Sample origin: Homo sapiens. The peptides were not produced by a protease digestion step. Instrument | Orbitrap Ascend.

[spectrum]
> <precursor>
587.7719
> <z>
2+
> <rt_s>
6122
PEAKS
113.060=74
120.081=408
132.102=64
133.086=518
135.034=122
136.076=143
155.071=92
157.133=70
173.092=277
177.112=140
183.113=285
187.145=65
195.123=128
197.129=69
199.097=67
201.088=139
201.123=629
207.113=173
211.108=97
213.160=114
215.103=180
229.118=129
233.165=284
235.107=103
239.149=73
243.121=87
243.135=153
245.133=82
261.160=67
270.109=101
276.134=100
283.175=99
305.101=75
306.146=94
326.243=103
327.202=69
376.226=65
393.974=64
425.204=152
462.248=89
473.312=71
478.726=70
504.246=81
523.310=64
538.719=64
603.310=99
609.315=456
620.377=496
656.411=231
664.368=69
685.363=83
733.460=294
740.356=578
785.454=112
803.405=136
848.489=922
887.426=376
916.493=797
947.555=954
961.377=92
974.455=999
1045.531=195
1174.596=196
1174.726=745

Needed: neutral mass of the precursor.
It comes to 1173.529 Da, via (m/z − 1.00728) × 2.

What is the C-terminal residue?
Tryptophan, symbol W.

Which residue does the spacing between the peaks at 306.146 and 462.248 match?
Gap: 156.102 | Match: arginine (R) | Residue mass: 156.101

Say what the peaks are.
306.146 is y2 +TW, 462.248 is y3 +R, 609.315 is y4 +F, 740.356 is y5 +M, 887.426 is y6 +F, 974.455 is y7 +S, 201.088 is b2 +AE, 478.726 is y7-18^2, 270.109 is b3-18, 173.092 is a2, 120.081 is imm(F)

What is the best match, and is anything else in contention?
AESFMFRTW (confidence 99%)
Further peaks fit a co-eluting peptide: EVVDIFQVVK, charge 2, m/z 588.34; its peaks: 229.118 is b2, 473.312 is y4, 620.377 is y5, 733.460 is y6, 848.489 is y7, 947.555 is y8